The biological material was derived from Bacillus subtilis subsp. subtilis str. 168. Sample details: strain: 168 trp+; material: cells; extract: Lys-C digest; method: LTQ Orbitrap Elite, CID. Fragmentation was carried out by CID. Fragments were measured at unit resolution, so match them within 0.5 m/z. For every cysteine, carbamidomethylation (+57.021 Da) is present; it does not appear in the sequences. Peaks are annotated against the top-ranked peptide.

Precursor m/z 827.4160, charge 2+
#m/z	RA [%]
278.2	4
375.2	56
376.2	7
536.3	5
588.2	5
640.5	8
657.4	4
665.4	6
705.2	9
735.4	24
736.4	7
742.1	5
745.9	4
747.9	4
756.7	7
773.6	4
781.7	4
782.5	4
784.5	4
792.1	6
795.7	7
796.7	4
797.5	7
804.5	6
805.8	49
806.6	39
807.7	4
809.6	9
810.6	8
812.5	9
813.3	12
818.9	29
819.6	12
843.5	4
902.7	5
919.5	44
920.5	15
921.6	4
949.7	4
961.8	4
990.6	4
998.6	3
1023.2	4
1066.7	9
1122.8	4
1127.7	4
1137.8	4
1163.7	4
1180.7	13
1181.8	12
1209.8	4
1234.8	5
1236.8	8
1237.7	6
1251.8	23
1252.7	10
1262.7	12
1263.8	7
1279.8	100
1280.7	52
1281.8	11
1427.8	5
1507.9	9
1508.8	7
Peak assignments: {"y2": 278.2, "y3": 375.2, "y5": 588.2, "y6": 735.4, "y8": 949.7, "y12++": 756.7, "b5": 705.2, "b6": 804.5, "b7": 919.5, "b8": 1066.7, "b9": 1180.7, "b10": 1279.8, "b12": 1507.9, "b9-NH3": 1163.7, "b10-NH3": 1262.7, "a10": 1251.8, "y3 13C": 376.2, "y6 13C": 736.4, "b7 13C": 920.5, "b9 13C": 1181.8, "b10-NH3 13C": 1263.8, "b10 13C": 1280.7, "b12 13C": 1508.8}
Likeliest peptide: [+43.0058]-VVFCRVDFNVPMK - 0.85
Calculated monoisotopic mass: 1652.8167 Da | Intensity explained: 57% | Cleavages seen: 9 of 12 | Source protein: Phosphoglycerate kinase (pgk, P40924) | Location: 15-27 | Measured neutral mass: 1652.817 Da | Order not fixed by the main ion series: V2-R5